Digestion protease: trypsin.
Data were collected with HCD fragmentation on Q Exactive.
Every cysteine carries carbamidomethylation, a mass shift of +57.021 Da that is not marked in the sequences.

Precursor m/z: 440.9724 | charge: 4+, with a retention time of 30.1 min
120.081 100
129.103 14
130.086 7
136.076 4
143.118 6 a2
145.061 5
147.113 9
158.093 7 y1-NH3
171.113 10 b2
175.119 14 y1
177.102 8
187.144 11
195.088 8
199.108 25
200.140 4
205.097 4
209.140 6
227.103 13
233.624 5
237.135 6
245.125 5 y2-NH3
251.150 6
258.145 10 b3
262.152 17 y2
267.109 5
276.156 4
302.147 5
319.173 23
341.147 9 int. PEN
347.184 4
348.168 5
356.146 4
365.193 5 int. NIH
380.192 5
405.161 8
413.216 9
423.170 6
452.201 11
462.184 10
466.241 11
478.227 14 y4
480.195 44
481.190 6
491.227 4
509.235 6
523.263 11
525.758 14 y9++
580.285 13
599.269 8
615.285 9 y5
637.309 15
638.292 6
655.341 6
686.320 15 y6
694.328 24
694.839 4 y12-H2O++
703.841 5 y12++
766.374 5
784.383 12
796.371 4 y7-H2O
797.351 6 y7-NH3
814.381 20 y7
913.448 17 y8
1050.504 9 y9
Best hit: LGSPENIHVQAHSESR [near certain, 99%]
PTMs: none | Molecular formula: C73H117N25O26 | Calculated monoisotopic mass: 1759.8602 Da | Error: +0.2 ppm | Bond coverage: 11 of 15 | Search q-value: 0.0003 | Measured neutral mass: 1759.860 Da
Probable second peptide in the scan: HGGGGGGFGGGGFGSR (3+, m/z 440.87): b2 195.088, y3 319.173, y4 466.241, b7 480.195, y5 523.263, y6 580.285, y7 637.309, y8 694.328